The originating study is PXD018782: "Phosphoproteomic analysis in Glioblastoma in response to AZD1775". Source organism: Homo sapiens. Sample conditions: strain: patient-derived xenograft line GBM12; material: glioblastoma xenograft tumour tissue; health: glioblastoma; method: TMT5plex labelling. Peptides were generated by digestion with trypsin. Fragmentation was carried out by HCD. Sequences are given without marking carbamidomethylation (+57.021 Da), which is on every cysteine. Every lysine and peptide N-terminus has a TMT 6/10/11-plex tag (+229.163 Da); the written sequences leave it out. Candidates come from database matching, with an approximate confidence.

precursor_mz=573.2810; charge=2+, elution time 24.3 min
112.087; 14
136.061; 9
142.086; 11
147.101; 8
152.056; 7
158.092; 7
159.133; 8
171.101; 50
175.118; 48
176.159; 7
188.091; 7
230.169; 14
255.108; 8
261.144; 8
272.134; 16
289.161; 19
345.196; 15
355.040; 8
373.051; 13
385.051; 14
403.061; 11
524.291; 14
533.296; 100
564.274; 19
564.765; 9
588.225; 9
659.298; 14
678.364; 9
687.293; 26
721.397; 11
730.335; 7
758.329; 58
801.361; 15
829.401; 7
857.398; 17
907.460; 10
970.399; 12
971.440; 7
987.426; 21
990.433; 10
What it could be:
  DY(ph)VAVNR: 0.99
Modified residues: phosphorylation on Y2
Elemental formula: C44[13C]4H78N12[15N]O17P
Theoretical neutral mass: 1144.5481 Da
Explained intensity: 50%
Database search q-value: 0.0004
Protein: Histamine H1 receptor (HRH1, P35367)
Location: 320-326
Taxon: Homo sapiens
Fragment ions:
immonium R-NH3: 112.09
y_1-NH3: 158.09
y_1: 175.12
intact tag: 230.17
y_2-NH3: 272.13
y_2: 289.16
b_1: 345.20
precursor-H3PO4++: 524.29
precursor-H2O++: 564.27
precursor-NH3++: 564.77
b_2: 588.23
a_3: 659.30
b_3: 687.29
a_4: 730.34
b_4: 758.33
y_6: 801.36
a_5: 829.40
b_5: 857.40
b_6: 971.44